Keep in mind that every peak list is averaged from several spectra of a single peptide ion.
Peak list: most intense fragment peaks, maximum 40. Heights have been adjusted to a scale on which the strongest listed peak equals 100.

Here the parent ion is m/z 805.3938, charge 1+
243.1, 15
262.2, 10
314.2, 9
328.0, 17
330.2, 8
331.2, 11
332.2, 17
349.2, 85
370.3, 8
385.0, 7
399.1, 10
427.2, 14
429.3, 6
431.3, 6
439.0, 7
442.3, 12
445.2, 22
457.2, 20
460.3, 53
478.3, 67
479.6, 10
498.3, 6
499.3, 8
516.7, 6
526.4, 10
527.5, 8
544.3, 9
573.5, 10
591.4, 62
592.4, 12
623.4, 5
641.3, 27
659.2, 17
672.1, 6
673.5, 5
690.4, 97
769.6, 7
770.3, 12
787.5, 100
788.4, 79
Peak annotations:
262.2  y2 +DK
349.2  y3 +S
478.3  y4 +E
591.4  y5 +I
690.4  y6 +V
457.2  b4
544.3  b5 +S
659.2  b6 +D
331.2  y3-H2O
332.2  y3-NH3
460.3  y4-H2O
526.4  b5-H2O
641.3  b6-H2O
787.5  precursor-H2O
592.4  y5 iso1
Best candidate: DVIESDK [99%]
Elemental formula: C33H56N8O15 | Monoisotopic mass: 804.3865 Da | Backbone bonds with an ion: 6 of 6 | Protein match: Mannose-6-phosphate isomerase (manA, P00946) | Taxon: Escherichia coli | Order not fixed by the main ion series: none

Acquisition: Species sampled: Escherichia coli. Ion dissociation was performed by CID. Fragment m/z values are accurate only to about 0.5.